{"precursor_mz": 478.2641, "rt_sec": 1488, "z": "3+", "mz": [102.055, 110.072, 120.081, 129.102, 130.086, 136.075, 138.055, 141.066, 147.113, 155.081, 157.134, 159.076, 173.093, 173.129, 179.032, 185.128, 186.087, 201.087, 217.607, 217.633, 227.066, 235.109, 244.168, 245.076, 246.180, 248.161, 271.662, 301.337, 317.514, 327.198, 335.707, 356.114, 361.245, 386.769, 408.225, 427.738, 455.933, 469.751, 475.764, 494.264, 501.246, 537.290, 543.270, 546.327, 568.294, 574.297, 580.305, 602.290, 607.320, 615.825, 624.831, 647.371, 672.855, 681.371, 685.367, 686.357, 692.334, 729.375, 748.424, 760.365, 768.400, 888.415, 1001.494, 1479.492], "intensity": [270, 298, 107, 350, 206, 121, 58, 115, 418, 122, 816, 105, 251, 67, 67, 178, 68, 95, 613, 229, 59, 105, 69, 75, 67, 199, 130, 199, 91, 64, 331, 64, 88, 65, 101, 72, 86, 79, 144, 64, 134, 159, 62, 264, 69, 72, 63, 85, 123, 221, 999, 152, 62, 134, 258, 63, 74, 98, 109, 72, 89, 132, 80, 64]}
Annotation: 147.113 [y1 +K], 248.161 [y2 +T], 361.245 [y3 +L], 546.327 [y5 +GQ], 647.371 [y6 +T], 748.424 [y7 +T], 624.831 [y12++], 681.371 [y13++ +L], 185.128 [b2 +AL], 685.367 [b7], 129.102 [y1-H2O], 130.086 [y1-NH3], 494.264 [y10-H2O++], 615.825 [y12-H2O++], 672.855 [y13-NH3++], 768.400 [b8-H2O], 157.134 [a2], 244.168 [a3], 141.066 [internal TG-H2O], 159.076 [internal TG], 186.087 [internal GQ], 102.055 [Imm-E]
ID: ALSRAGETTGQLTK, secure, 99%
Modified residues: none; Calculated mass: 1431.7682 Da; Bond coverage: 8 of 13; Protein: human endogenous retrovirus K endopeptidase (gag, Q61213)

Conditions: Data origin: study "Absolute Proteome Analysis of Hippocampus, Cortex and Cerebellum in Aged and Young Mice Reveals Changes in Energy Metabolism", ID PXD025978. The biological material was derived from Mus musculus. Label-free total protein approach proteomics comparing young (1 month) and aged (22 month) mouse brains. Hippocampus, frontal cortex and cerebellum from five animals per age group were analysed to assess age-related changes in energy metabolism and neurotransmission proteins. Protein digestion was performed with trypsin. Instrument and fragmentation method: Q Exactive HF, HCD.